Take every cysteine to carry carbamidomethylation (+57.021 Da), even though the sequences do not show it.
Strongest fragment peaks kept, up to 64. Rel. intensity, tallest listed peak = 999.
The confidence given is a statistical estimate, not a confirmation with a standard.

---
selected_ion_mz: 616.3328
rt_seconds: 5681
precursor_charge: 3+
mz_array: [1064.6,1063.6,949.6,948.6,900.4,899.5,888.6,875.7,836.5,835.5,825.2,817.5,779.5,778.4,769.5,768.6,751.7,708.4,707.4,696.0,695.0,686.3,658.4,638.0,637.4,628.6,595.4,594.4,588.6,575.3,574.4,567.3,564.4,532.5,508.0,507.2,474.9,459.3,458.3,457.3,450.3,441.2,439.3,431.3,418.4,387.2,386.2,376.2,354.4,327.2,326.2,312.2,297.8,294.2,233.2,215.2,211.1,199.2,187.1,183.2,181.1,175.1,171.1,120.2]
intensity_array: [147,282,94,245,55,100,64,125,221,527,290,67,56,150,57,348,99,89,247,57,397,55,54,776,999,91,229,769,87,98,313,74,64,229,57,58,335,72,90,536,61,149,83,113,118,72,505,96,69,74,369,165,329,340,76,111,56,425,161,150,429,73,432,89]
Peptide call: PTLFDPIDLGAIHAPNR
Conf.: 0.99
PTMs: none; Error: +1.5 ppm; Intensity explained: 79%; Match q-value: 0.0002; Neutral mass: 1845.977 Da
Interpreted peaks: 175.1 is y1 | 386.2 is y3 | 457.3 is y4 | 594.4 is y5 | 297.8 is y5^2+ | 707.4 is y6 | 354.4 is y6^2+ | 778.4 is y7 | 835.5 is y8 | 418.4 is y8^2+ | 948.6 is y9 | 474.9 is y9^2+ | 1063.6 is y10 | 532.5 is y10^2+ | 637.4 is y12^2+ | 695.0 is y13^2+ | 768.6 is y14^2+ | 825.2 is y15^2+ | 875.7 is y16^2+ | 199.2 is b2 | 312.2 is b3 | 574.4 is b5 | 899.5 is b8 | 450.3 is b8^2+ | 439.3 is y4-H2O | 628.6 is y12-H2O^2+ | 181.1 is b2-H2O | 294.2 is b3-H2O | 171.1 is a2 | 431.3 is a4 | 441.2 is b4-H2O or b8-H2O^2+ | 120.2 is Imm-F | 387.2 is y3 isotope | 458.3 is y4 isotope | 575.3 is b5 isotope | 595.4 is y5 isotope | 708.4 is y6 isotope | 779.5 is y7 isotope | 836.5 is y8 isotope | 900.4 is b8 isotope | 949.6 is y9 isotope | 1064.6 is y10 isotope

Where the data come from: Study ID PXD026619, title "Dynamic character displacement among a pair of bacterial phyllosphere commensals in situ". Organisms in this study: Rhizobium sp. Leaf68 and Sphingomonas sp. Leaf257. Digestion: trypsin. Instrument: Orbitrap Fusion (fragmentation by HCD). Fragment masses are of low resolution, good to about 0.5 m/z.